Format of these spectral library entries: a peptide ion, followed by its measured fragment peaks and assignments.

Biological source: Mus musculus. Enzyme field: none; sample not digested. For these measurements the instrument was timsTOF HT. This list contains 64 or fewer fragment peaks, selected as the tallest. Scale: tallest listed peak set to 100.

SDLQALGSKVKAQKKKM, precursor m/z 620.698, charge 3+
278.158 7 y2
305.991 6
313.118 5
313.189 13 LQA internal
316.162 6
399.753 6
422.252 5
444.195 5
444.208 9 b4
444.220 16
460.964 7
470.791 6
503.665 9
509.646 18
510.334 6
510.642 7
515.248 26 b5
537.622 5
542.351 7
547.671 9
548.856 6
553.339 5
553.352 24
554.346 7
559.784 5
566.923 8
570.353 5
570.866 5
571.679 5
579.845 5
588.368 12 y10++
588.872 14 y10++ isotope
589.861 6
592.690 6
599.432 5
599.898 7
614.694 22 precursor-H2O+++
615.354 7
616.868 7
616.880 54 y11++
626.385 6
634.404 7
634.415 8
634.913 8
658.841 10
673.423 63 y12++
681.232 5
689.930 7
698.939 7
708.942 100 y13++
764.454 6 y14-NH3++
764.998 5
772.973 27 y14++
773.472 38 y14++ isotope
773.491 6
792.476 5
793.475 7
800.969 5
811.991 5
812.992 7
829.514 27 y15++
830.002 5
861.547 6
887.058 5
Chance of being right: 0.99

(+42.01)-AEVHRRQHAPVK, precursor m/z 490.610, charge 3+
334.690 3
343.239 5 y3
343.530 3
376.534 7
376.783 3
377.202 5
387.214 3 b6-H2O++
394.228 3
399.558 3
408.885 9
409.229 4
409.909 5
418.253 2 y7++
432.578 12
452.931 3 y11+++
460.252 4 b7++
476.939 3
480.227 3
484.605 9 precursor-H2O+++
484.939 24 precursor-NH3+++
494.679 3
506.264 3
514.782 6
520.771 7
525.785 2
528.776 31 b8++
529.296 4
541.776 2
541.793 3
542.299 6
550.300 18
550.784 3
555.781 4 b9-NH3++
556.285 4 b9-NH3++ isotope
556.315 6 y9-NH3++
564.298 63 b9++
564.319 4
573.300 4
589.279 3
604.315 3 b10-NH3++
605.311 3
605.860 3 y10-NH3++
612.332 6
612.826 10 b10++
613.317 4
614.366 6 y10++
632.343 3
639.843 6
640.357 3
641.349 3
641.849 4
648.362 77
653.846 11 b11-NH3++
662.344 3
662.359 100 b11++
662.372 3 y6-NH3
662.882 2
663.380 5
670.375 4 y11-NH3++
670.872 8
671.351 5
671.367 18
678.890 14 y11++
679.401 2 y6
Chance of being right: 0.99

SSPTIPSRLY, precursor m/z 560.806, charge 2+
199.110 2 PT internal
284.200 2
294.180 4 PTI-H2O internal
312.194 5 PTI internal
328.148 2
337.154 2
341.191 2 PSR internal
355.164 7 b4-H2O
369.736 1
373.174 3 b4
399.225 1 SPTI internal
440.249 3
454.276 3 IPSR internal
458.264 4 a5
464.767 3 y8-H2O++
468.245 6 b5-H2O
472.292 1
473.773 28 y8++
486.256 2 b5
517.286 2 y9++
518.289 2
538.301 3 y4
551.798 3 precursor-H2O++
617.344 2 y5-H2O
618.321 2 y5-NH3
619.330 2
635.352 100 y5
636.339 1
669.876 2
748.435 18 y6
849.486 16 y7
859.470 6
946.536 11 y8
Chance of being right: 0.99

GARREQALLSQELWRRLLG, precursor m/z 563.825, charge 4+
349.691 16 b6++
399.755 23
400.751 23 y6++
441.753 26 b8++
457.792 17
457.799 16
469.762 19
488.527 20
488.778 16
497.518 16
498.296 23 b9++
498.785 16
508.267 17
510.046 16
517.055 30
521.307 16
534.317 19
534.960 15
538.068 22
541.808 63 b10++
549.304 18
549.563 17
549.574 32 y18++++
550.325 26
552.805 15
555.068 16
559.324 20 precursor-H2O++++
559.576 14 precursor-NH3++++
570.633 19
591.847 21
598.403 15
601.993 17
603.833 15
605.833 16 b11++
605.851 26
629.863 41
639.683 21
645.685 37
653.357 16
656.713 15 y16+++
657.059 20
657.378 23
669.605 17
670.361 44 b12++
673.729 17
682.342 18
683.403 19
683.716 30
685.901 100 y11++
690.587 17
703.403 20
730.027 17
735.731 15
742.449 35 y12++
742.937 40
777.963 20 y13++
779.909 14
783.465 15 y6-NH3
794.097 15
829.963 16
841.998 31 y14++
896.549 15 y7-NH3
920.512 16
985.057 16
Chance of being right: 0.99